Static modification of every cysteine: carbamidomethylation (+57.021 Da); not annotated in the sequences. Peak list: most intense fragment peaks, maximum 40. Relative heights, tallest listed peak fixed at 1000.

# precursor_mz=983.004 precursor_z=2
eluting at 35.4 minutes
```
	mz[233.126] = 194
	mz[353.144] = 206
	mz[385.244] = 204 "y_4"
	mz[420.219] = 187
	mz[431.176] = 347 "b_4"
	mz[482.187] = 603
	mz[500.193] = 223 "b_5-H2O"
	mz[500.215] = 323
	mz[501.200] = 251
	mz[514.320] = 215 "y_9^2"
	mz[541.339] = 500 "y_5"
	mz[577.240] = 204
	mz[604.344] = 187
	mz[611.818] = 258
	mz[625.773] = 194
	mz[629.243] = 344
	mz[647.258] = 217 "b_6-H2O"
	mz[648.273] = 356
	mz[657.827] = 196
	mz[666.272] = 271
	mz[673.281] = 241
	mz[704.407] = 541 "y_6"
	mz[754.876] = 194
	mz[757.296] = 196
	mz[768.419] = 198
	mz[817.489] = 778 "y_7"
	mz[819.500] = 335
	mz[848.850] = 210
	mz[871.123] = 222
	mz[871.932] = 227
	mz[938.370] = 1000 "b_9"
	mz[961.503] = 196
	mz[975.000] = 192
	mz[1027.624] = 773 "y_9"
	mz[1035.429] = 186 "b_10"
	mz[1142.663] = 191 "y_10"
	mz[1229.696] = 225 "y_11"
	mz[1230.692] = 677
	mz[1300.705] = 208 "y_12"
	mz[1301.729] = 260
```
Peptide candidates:
1. EATESFASDPILYRPVAV - very high
Chemical formula: C89H137N21O29
Calculated monoisotopic mass: 1963.9891 Da
Explained intensity: 45%
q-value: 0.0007
Protein match: Pyruvate kinase PKM (Pkm, P52480)
Measured neutral mass: 1963.993 Da

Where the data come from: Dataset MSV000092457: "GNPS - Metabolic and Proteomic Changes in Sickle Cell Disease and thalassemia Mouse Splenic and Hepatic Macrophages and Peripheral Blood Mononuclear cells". Organism: Mus musculus. Recorded for this sample: material: spleen macrophages; health: beta-thalassemia; genotype: Hbbth3/+ (heterozygous beta1/beta2 globin deletion). The protein sample was treated with trypsin for digestion. Recorded on timsTOF Pro 2.